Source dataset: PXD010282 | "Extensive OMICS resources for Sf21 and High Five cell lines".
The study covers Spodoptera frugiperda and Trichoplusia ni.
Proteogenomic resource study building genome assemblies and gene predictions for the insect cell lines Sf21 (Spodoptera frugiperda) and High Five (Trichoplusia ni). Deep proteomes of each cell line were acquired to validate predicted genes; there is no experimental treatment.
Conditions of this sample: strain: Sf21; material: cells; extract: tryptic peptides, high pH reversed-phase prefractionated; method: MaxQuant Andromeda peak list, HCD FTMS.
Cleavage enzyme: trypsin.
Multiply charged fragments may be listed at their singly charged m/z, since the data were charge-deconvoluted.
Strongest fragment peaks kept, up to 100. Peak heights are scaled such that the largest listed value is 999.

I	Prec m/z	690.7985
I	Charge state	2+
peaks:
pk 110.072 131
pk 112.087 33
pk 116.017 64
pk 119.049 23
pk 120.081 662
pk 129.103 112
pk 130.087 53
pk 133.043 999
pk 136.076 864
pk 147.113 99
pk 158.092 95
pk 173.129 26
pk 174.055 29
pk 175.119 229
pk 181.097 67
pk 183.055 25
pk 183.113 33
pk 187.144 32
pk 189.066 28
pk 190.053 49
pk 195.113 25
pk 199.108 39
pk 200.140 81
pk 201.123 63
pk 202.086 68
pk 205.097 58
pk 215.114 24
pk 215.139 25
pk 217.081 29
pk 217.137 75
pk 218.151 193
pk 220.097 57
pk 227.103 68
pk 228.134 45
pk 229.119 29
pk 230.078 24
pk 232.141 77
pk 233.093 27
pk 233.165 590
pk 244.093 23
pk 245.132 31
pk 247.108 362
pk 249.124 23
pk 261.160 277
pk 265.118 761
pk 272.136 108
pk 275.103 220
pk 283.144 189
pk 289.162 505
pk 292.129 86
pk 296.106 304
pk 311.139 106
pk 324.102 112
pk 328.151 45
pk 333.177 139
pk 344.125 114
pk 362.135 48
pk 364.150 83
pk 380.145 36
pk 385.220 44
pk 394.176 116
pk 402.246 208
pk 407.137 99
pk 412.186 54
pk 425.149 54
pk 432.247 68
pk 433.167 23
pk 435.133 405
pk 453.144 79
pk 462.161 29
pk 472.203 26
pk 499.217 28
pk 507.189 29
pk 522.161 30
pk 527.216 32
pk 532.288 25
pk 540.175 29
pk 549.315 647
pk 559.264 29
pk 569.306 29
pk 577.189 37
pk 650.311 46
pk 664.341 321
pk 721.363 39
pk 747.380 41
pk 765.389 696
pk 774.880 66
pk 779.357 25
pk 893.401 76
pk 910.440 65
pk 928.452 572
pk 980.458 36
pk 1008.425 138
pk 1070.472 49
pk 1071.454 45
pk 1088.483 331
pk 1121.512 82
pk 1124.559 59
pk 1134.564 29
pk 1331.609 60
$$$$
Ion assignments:
imm. R-NH3 112.087
imm. F 120.081
imm. C(cam) 133.043
imm. Y 136.076
y1-NH3 158.092
y1 175.119
y2-NH3 215.114
TD internal 217.081
IGG internal 228.134
y2 232.141
FI-CO internal 233.165
FI internal 261.160
a2 265.118
y3-NH3 272.136
b2-H2O 275.103
y3 289.162
YC(+57.02)-CO internal 296.106
YC(+57.02) internal 324.102
YTD-H2O internal 362.135
TDF internal 364.150
YTD internal 380.145
y4-NH3 385.220
y4 402.246
a3 425.149
b3-H2O 435.133
b3 453.144
YTDF internal 527.216
y5-NH3 532.288
C(+57.02)YTD internal 540.175
y5 549.315
y6 664.341
y7-H2O 747.380
y7 765.389
y8-H2O 910.440
y8 928.452
y9-H2O 1070.472
y9-NH3 1071.454
y9 1088.483
Matches: {"EYC(+57.02)YTDFIGGR": "99%"}
PTMs: carbamidomethylation on C3
Elemental formula: C61H85N15O20S
Share of listed intensity explained: 71%
Cleavages seen: 9 of 10
Stretches of unproven order: E1-Y2